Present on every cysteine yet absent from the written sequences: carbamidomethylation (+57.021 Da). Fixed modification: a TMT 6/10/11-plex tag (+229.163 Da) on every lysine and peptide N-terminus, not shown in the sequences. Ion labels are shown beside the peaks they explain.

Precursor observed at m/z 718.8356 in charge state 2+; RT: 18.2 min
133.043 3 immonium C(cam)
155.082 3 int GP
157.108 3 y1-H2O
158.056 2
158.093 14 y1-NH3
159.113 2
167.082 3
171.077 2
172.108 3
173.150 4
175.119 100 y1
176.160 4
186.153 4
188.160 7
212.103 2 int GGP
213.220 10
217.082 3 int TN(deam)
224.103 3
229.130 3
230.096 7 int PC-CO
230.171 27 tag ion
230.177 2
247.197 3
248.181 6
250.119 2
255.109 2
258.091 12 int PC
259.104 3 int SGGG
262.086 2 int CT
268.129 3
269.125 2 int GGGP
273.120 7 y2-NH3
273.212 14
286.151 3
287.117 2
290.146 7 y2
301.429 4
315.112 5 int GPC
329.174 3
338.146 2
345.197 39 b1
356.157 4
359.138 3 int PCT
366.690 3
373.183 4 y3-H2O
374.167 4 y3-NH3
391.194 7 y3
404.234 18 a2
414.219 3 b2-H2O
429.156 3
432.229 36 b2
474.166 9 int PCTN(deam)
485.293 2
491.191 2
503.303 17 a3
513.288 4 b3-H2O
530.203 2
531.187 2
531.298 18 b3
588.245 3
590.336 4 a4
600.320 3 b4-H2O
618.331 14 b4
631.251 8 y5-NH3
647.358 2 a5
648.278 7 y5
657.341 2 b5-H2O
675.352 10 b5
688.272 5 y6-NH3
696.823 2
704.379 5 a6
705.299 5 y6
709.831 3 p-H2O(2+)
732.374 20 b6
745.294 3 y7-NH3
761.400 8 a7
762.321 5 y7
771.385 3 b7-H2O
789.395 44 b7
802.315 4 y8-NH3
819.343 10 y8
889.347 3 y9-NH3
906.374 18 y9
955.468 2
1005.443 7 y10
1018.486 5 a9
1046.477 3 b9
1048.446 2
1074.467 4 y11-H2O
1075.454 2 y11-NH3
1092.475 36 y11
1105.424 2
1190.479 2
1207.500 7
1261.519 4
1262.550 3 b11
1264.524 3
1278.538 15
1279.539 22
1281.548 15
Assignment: DSVSGGGPCTN(deam)R
Confidence: very strong, 99%
Modified residues: deamidation on N11
Share of listed intensity explained: 76%
From protein: Glutamate receptor ionotropic, NMDA 2B (Grin2b, Q01097)
Residues: 1165-1176
Organism: Mus musculus

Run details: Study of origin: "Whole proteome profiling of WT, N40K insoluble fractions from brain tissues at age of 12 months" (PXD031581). The sample is from Mus musculus. Sample details: run type: fraction series; material: hippocampus; time: 12 months of age; extract: RIPA-insoluble fraction (8 M urea, 2% SDS); tmt mix: wild type and N40K transgenic; fraction: 15. The digestion used trypsin. Fragment spectra were generated by HCD and measured on Q Exactive HF.